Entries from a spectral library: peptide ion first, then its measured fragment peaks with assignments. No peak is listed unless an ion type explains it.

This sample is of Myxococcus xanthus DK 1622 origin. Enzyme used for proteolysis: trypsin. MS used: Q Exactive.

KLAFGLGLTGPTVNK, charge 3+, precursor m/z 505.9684
120.081 51 F immonium
127.087 12 GP-28 internal
129.102 100 y1-18
130.086 13 y1-17
131.081 10 y2^2
143.118 24 GL-28 internal
147.113 26 y1
155.082 15 GP internal
157.133 5 LA-28 internal
159.076 16 TG internal
171.113 16 GL internal
173.128 47 TV-28 internal
181.097 13 PT-18 internal
185.128 7 LA internal
191.118 7 AF-28 internal
197.129 8 LT-18 internal
199.108 10 PT internal
201.123 19 TV internal
214.190 5 a2
215.139 7 LT internal
219.112 7 AF internal
225.159 5 b2-17
228.134 5 GLG internal
238.118 12 TGP-18 internal
242.186 5 b2
243.145 7 y2-18
244.129 11 y2-17
254.150 8 GLT-18 internal
256.129 11 TGP internal
261.156 56 y2
272.160 6 GLT internal
276.133 15 AFG internal
279.666 50 y5^2
299.170 8 y6-18^2
308.176 8 y6^2
313.224 8 b3
349.693 5 y7-18^2
358.698 6 y7^2
360.224 23 y3
375.201 6 FGLG internal
389.216 8 LAFG internal
442.271 6 b9-18^2
443.265 7 b4-17
451.276 5 b9^2
461.271 19 y4
517.314 31 b5
558.323 59 y5
598.319 5 y6-17
615.346 71 y6
630.399 17 b6
659.427 16 a7
669.403 14 b7-18
687.419 79 b7
698.383 6 y7-18
716.394 72 y7
800.504 27 b8
868.486 12 y9-18
886.495 6 y9
P(correct): 0.99

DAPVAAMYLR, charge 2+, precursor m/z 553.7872
86.097 31 L/I immonium
88.040 2 a1
104.053 5 M immonium
112.087 3 R-17 immonium
136.076 15 Y immonium
158.092 4 y1-17
159.077 28 a2
175.119 30 y1
187.072 10 b2
266.114 3 b3-18
268.166 15 APV internal
271.177 4 y2-17
274.124 1 AAM internal
284.124 13 b3
288.202 4 y2
339.201 7 APVA internal
383.192 4 b4
451.269 7 y3
460.754 12 y8^2
582.304 14 y4
653.344 32 y5
724.381 100 y6
823.451 31 y7
920.502 18 y8
P(correct): 0.99

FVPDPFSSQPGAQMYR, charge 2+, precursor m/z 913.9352
136.076 11 Y immonium
175.119 18 y1
185.092 21 PD-28 internal
213.087 34 PD internal
217.134 25 PF-28 internal
219.149 38 a2
245.128 18 PF internal
247.144 16 b2
310.140 7 PDP internal
332.160 13 PFS internal
338.182 2 y2
360.154 3 DPF internal
419.194 3 PFSS internal
457.207 8 PDPF internal
469.223 2 y3
544.240 3 PDPFS internal
547.253 11 PFSSQ internal
580.252 3 y4-17
684.820 35 y12^2
725.338 7 y6
790.861 19 y14^2
822.393 100 y7
950.450 12 y8
1037.485 24 y9
1124.516 34 y10
1271.587 7 y11
1368.640 40 y12
1580.711 18 y14
P(correct): 0.99